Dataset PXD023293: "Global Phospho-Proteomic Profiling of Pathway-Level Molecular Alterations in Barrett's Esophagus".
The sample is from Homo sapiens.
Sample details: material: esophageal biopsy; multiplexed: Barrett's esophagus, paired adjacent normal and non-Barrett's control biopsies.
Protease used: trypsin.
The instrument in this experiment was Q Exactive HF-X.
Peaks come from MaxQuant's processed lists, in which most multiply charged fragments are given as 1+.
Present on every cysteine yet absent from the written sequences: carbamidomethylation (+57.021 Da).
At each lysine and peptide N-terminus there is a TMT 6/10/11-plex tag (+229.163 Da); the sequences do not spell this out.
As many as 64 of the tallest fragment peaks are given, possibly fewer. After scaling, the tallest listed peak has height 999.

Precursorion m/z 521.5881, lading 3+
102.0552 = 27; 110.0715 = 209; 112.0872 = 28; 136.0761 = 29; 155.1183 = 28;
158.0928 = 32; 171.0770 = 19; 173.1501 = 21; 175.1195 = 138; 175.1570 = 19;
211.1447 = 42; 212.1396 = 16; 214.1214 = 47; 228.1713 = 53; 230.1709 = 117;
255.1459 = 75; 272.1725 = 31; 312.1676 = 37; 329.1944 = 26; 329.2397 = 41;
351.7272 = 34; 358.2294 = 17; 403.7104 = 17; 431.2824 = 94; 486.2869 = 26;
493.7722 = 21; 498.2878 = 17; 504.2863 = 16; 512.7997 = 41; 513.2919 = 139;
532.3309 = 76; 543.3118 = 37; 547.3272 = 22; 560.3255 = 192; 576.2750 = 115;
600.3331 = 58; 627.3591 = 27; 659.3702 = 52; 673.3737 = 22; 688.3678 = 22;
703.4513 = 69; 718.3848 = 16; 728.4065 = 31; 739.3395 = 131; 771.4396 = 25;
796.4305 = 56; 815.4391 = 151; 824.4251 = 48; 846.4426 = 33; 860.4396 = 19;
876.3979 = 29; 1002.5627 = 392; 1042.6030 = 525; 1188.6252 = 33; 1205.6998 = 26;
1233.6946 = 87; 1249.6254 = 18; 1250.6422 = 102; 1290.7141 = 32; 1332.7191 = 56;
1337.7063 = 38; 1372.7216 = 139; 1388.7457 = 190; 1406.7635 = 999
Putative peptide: QGQGSHYGQTDR
Match confidence: secure
Chemical formula: C61[13C]4H100N21[15N]O23
Monoisotopic mass: 1561.7436 Da
Precursor mass error: -0.7 ppm
Share of listed intensity explained: 20%
Cleavages seen: 7 of 11
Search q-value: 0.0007
Protein: Repetin (RPTN, Q6XPR3)
Protein positions: 421-432
Measured neutral mass: 1561.742 Da
Fragment ions:
102.0552 = 27 "?"; 110.0715 = 209 "H immonium"; 112.0872 = 28 "R-NH3 immonium"; 136.0761 = 29 "Y immonium"; 155.1183 = 28 "?";
158.0928 = 32 "y1-NH3"; 171.0770 = 19 "?"; 173.1501 = 21 "?"; 175.1195 = 138 "y1"; 175.1570 = 19 "?";
211.1447 = 42 "?"; 212.1396 = 16 "?"; 214.1214 = 47 "?"; 228.1713 = 53 "?"; 230.1709 = 117 "whole tag";
255.1459 = 75 "?"; 272.1725 = 31 "?"; 312.1676 = 37 "?"; 329.1944 = 26 "?"; 329.2397 = 41 "?";
351.7272 = 34 "?"; 358.2294 = 17 "b1"; 403.7104 = 17 "b6-H2O++"; 431.2824 = 94 "?"; 486.2869 = 26 "?";
493.7722 = 21 "?"; 498.2878 = 17 "?"; 504.2863 = 16 "?"; 512.7997 = 41 "?"; 513.2919 = 139 "?";
532.3309 = 76 "?"; 543.3118 = 37 "b3"; 547.3272 = 22 "?"; 560.3255 = 192 "?"; 576.2750 = 115 "y5";
600.3331 = 58 "b4"; 627.3591 = 27 "?"; 659.3702 = 52 "?"; 673.3737 = 22 "?"; 688.3678 = 22 "?";
703.4513 = 69 "?"; 718.3848 = 16 "?"; 728.4065 = 31 "?"; 739.3395 = 131 "y6"; 771.4396 = 25 "?";
796.4305 = 56 "a6"; 815.4391 = 151 "?"; 824.4251 = 48 "b6"; 846.4426 = 33 "?"; 860.4396 = 19 "?";
876.3979 = 29 "y7"; 1002.5627 = 392 "?"; 1042.6030 = 525 "?"; 1188.6252 = 33 "?"; 1205.6998 = 26 "?";
1233.6946 = 87 "?"; 1249.6254 = 18 "?"; 1250.6422 = 102 "?"; 1290.7141 = 32 "?"; 1332.7191 = 56 "?";
1337.7063 = 38 "?"; 1372.7216 = 139 "?"; 1388.7457 = 190 "?"; 1406.7635 = 999 "?"